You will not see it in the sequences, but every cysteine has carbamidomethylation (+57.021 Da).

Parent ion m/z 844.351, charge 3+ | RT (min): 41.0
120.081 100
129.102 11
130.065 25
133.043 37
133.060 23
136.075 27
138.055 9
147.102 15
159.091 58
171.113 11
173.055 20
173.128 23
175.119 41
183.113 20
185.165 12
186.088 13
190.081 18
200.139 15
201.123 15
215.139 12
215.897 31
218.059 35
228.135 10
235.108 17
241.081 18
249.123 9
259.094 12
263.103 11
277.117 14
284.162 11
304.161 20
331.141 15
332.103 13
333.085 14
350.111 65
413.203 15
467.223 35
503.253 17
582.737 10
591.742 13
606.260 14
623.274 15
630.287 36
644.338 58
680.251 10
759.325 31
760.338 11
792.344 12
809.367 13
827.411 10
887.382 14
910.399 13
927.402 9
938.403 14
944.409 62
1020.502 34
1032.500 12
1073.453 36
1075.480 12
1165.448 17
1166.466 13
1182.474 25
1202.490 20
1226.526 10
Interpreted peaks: imm F (120.08), imm Y (136.08), imm W (159.09), y1 (175.12), int GQ (186.09), a2 (200.14), b2 (228.14), int DF-28 (235.11), int EE-18 (241.08), int FE-28 (249.12), int EE (259.09), int DF (263.10), int FE (277.12), y2 (304.16), y3 (467.22), b9-18(2+) (582.74), b9(2+) (591.74), b5-17 (606.26), b5 (623.27), y4 (630.29), y5 (759.33), b6-17 (792.34), b6 (809.37), y6 (887.38), a7 (910.40), y7-17 (927.40), b7 (938.40), y7 (944.41), y8 (1073.45), b9-17 (1165.45), b9 (1182.47), y9 (1202.49)
Interpretation: QVHEEWEEDFEEGQEYYER 99%
Mods: none; Elemental formula: C111H147N27O42; Matched intensity: 54%; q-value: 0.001; Protein: Titin (Ttn, A2ASS6); Observed mass: 2530.031 Da

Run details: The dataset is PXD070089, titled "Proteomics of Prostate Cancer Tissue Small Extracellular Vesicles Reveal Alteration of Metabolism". Species: Mus musculus. Conditions of this sample: material: prostate tissue small extracellular vesicles; extract: ultracentrifugation with iodixanol density cushion. Cleaved with trypsin. MS/MS on Q Exactive HF, fragmentation by HCD.